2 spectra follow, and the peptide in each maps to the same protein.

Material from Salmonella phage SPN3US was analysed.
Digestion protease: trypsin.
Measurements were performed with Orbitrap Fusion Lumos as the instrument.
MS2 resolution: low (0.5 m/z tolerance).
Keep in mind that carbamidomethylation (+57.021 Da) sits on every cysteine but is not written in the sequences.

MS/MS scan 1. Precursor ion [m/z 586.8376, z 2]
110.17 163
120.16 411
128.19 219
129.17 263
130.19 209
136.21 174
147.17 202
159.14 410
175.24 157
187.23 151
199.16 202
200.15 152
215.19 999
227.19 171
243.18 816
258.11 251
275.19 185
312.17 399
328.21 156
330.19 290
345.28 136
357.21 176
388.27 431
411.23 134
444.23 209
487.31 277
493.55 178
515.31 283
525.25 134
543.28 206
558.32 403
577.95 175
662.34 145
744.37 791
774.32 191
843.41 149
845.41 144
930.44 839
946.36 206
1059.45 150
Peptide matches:
- LESVWAVLQK - near certain, 99%
Assignments:
110.17 163 unknown
120.16 411 unknown
128.19 219 unknown
129.17 263 y1-H2O
130.19 209 unknown
136.21 174 unknown
147.17 202 y1
159.14 410 immonium W
175.24 157 unknown
187.23 151 unknown
199.16 202 unknown
200.15 152 unknown
215.19 999 a2
227.19 171 unknown
243.18 816 b2
258.11 251 y2-NH3
275.19 185 y2
312.17 399 b3-H2O
328.21 156 unknown
330.19 290 b3
345.28 136 unknown
357.21 176 unknown
388.27 431 y3
411.23 134 b4-H2O
444.23 209 unknown
487.31 277 y4
493.55 178 unknown
515.31 283 unknown
525.25 134 unknown
543.28 206 unknown
558.32 403 y5
577.95 175 precursor-H2O++
662.34 145 unknown
744.37 791 y6
774.32 191 unknown
843.41 149 y7
845.41 144 unknown
930.44 839 y8
946.36 206 unknown
1059.45 150 y9

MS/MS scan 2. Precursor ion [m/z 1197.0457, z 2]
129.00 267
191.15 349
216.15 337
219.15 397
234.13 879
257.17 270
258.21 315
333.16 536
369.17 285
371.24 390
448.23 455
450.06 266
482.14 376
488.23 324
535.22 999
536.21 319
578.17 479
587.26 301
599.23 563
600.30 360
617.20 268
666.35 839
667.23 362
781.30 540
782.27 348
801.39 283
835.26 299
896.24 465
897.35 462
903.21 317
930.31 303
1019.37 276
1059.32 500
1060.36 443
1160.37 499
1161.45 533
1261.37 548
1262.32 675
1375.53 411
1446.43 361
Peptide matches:
- AFSGSQQELALTTYDDMSDVSK - near certain, 99%
Assignments:
129.00 267 y1-H2O
191.15 349 a2
216.15 337 unknown
219.15 397 b2
234.13 879 y2
257.17 270 unknown
258.21 315 unknown
333.16 536 y3
369.17 285 unknown
371.24 390 unknown
448.23 455 y4
450.06 266 b5
482.14 376 unknown
488.23 324 unknown
535.22 999 y5
536.21 319 y5 iso1
578.17 479 b6
587.26 301 unknown
599.23 563 unknown
600.30 360 unknown
617.20 268 unknown
666.35 839 y6
667.23 362 y6 iso1
781.30 540 y7
782.27 348 y7 iso1
801.39 283 unknown
835.26 299 b8
896.24 465 y8
897.35 462 unknown
903.21 317 unknown
930.31 303 b9-H2O
1019.37 276 b10
1059.32 500 y9
1060.36 443 unknown
1160.37 499 y10
1161.45 533 y21++
1261.37 548 y11
1262.32 675 unknown
1375.53 411 unknown
1446.43 361 unknown

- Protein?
  Uncharacterized protein (SPN3US_0214, G5DEV7).

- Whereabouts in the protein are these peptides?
  AFSGSQQELALTTYDDMSDVSK (23-44), LESVWAVLQK (76-85).

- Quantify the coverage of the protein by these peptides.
  covered=32; length=251 residues; coverage=13%